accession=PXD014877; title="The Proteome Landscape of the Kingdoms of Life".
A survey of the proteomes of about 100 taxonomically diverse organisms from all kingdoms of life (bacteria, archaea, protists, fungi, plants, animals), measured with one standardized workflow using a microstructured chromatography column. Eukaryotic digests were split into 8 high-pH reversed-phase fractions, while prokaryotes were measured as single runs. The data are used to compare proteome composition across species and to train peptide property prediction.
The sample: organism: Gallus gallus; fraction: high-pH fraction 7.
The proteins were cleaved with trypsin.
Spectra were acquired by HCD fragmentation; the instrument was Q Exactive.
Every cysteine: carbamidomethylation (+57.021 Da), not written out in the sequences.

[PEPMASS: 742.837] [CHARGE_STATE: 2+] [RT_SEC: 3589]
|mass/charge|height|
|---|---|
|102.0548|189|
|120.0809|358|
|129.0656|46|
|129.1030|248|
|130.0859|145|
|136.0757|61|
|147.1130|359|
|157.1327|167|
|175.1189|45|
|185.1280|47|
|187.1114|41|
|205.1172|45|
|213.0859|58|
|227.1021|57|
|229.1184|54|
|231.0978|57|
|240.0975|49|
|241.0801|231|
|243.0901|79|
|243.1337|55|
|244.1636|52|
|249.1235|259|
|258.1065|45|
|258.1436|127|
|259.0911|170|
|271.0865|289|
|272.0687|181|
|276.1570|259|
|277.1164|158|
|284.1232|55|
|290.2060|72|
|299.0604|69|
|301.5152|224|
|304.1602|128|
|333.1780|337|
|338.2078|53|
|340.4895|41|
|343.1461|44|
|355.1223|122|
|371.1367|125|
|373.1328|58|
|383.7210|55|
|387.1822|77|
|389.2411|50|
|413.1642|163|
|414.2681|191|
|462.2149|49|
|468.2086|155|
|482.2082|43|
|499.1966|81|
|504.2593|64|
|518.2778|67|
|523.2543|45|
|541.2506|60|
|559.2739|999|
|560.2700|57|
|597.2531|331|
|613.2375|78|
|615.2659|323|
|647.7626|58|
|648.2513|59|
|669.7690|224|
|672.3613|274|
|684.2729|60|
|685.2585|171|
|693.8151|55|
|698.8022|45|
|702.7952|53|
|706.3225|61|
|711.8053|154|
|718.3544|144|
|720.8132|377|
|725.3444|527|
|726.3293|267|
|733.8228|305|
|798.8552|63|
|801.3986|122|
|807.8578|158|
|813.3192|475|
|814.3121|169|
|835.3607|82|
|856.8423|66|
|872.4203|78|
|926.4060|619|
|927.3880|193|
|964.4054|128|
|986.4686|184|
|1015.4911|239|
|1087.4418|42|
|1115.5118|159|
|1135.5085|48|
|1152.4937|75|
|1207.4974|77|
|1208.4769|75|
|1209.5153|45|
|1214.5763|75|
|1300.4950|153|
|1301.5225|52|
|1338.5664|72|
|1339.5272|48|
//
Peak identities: none
Top candidate: unknown
Observed mass: 1483.659 Da